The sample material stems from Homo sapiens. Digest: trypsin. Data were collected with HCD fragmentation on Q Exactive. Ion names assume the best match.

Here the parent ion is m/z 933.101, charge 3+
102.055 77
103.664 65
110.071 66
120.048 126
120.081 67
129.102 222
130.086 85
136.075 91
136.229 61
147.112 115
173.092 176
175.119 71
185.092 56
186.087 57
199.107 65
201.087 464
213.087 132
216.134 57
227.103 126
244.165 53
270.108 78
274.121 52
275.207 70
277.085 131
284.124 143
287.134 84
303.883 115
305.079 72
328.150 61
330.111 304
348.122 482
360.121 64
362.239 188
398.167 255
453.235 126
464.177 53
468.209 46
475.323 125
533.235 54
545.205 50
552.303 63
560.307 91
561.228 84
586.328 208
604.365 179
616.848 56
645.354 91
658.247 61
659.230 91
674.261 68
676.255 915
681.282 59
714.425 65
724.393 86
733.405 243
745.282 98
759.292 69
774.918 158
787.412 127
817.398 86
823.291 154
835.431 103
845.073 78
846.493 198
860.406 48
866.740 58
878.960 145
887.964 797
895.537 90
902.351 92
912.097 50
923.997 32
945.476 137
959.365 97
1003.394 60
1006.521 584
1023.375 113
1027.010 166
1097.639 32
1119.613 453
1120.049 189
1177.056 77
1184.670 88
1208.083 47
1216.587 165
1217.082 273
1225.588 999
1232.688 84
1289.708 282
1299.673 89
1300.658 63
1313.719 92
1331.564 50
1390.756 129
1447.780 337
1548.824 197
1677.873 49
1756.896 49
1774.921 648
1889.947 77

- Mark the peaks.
  147.112 [y1], 275.207 [y2], 362.239 [y3], 475.323 [y4], 604.365 [y5], 733.405 [y6], 846.493 [y7], 1006.521 [y8], 1119.613 [y9], 560.307 [y9(2+)], 1232.688 [y10], 616.848 [y10(2+)], 1289.708 [y11], 645.354 [y11(2+)], 1390.756 [y12], 1447.780 [y13], 724.393 [y13(2+)], 1548.824 [y14], 774.918 [y14(2+)], 1677.873 [y15], 1774.921 [y16], 887.964 [y16(2+)], 1889.947 [y17], 945.476 [y17(2+)], 1027.010 [y18(2+)], 1177.056 [y21(2+)], 1225.588 [y22(2+)], 817.398 [y22(3+)], 201.087 [b2], 348.122 [b3], 745.282 [b7], 1023.375 [b9], 129.102 [y1-18], 130.086 [y1-17], 1756.896 [y16-18], 878.960 [y16-18(2+)], 1216.587 [y22-18(2+)], 1217.082 [y22-17(2+)], 284.124 [b3-64], 330.111 [b3-18], 681.282 [b7-64], 959.365 [b9-64], 173.092 [a2], 185.092 [int PD-28], 186.087 [int GQ], 199.107 [int PE-28], 213.087 [int PD], 216.134 [int SK], 227.103 [int PE], 270.108 [int PDG], 274.121 [int LC[Carbamidomethyl]], 277.085 [int EM[Oxidation]], 328.150 [int PET], 360.121 [int M[Oxidation]PD], 398.167 [int PDGQ], 464.177 [int DGQY], 561.228 [int PDGQY], 676.255 [int PDGQYD], 102.055 [immonium E], 136.075 [immonium Y]

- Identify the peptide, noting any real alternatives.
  {"AEM[Oxidation]PDGQYDPETGTGLLC[Carbamidomethyl]IEELSKK": "confident, 99%"}